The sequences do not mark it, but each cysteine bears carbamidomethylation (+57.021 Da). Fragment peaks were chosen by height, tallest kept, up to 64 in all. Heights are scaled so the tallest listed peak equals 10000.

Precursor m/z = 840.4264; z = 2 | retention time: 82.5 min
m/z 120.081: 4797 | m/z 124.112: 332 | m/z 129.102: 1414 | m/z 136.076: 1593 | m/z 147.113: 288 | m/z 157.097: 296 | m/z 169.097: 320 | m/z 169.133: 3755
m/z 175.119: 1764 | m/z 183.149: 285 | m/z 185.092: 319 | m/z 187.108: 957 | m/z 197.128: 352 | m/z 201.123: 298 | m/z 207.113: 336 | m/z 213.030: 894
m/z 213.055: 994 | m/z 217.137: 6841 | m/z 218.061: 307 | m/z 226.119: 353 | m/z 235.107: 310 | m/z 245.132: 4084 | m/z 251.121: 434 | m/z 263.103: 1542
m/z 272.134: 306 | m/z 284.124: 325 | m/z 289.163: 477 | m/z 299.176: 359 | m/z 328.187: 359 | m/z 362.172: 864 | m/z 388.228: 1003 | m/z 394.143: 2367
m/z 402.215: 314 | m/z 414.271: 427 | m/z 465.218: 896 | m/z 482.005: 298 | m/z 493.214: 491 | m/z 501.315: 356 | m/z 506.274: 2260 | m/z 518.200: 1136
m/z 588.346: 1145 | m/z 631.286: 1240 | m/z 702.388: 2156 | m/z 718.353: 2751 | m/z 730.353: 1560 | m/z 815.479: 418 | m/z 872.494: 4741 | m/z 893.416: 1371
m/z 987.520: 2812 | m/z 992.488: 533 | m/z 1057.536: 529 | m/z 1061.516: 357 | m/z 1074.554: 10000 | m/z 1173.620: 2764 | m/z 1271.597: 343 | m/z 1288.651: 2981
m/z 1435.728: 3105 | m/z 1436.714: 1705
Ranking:
#1 IMFDVSDGLNSLVNR (confidence 0.99)
Elemental formula: C72H118N20O24S
Theoretical neutral mass: 1678.8349 Da
Error: +2.0 ppm
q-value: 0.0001
Source protein: Calx-beta domain-containing protein (DPMN_106530, A0A9D4K552)
Protein positions: 1192-1206
Order not fixed by the main ion series: I1-M2
Labelled peaks: 175.119 [y1] | 289.163 [y2] | 388.228 [y3] | 501.315 [y4] | 588.346 [y5] | 702.388 [y6] | 815.479 [y7] | 872.494 [y8] | 987.520 [y9] | 1074.554 [y10] | 1173.620 [y11] | 1288.651 [y12] | 1435.728 [y13] | 245.132 [b2] | 272.134 [y2-NH3] | 1057.536 [y10-NH3] | 217.137 [a2] | 169.097 [internal VS-H2O] | 187.108 [internal VS] | 201.123 [internal SL] | 235.107 [internal FD-CO] | 263.103 [internal FD] | 362.172 [internal FDV] | 394.143 [internal MFD] | 493.214 [internal MFDV] | 120.081 [Imm-F]

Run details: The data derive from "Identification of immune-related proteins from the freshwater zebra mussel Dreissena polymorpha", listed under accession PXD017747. The material is from Dreissena polymorpha. For digestion, trypsin was used. Analysis was carried out on Q Exactive HF.